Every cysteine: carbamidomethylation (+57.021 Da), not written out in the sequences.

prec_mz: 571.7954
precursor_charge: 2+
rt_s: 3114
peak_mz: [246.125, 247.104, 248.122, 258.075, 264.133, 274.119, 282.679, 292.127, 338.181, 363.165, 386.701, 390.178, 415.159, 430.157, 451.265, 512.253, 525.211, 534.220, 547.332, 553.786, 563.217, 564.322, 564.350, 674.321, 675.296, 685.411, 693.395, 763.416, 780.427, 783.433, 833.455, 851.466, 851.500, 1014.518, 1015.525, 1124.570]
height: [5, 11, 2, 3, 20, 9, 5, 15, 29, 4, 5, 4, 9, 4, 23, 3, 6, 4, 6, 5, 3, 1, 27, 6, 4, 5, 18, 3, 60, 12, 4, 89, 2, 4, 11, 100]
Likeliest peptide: QYTTKLNM[Oxidation]K
Estimated confidence: high, 90%
Chemical formula: C49H83N13O16S
Explained intensity: 28%
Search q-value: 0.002
Protein: DUF5777 domain-containing protein (SAMN05444388_103147, A0A1M5KNF6)
Interpreted peaks: a(2) at 264.133 | b(2)-H2O at 274.119 | b(2) at 292.127 | y(3)-H2O at 390.178 | y(7)-H2O at 833.455 | y(7) at 851.466 | y(8) at 1014.518

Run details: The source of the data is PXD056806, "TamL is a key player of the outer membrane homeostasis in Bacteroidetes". Material from Flavobacterium johnsoniae was analysed. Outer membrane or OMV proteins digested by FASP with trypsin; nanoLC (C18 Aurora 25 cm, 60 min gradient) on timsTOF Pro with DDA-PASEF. Experimental condition: medium: CYE medium. Protease used: trypsin. Instrument | timsTOF Pro.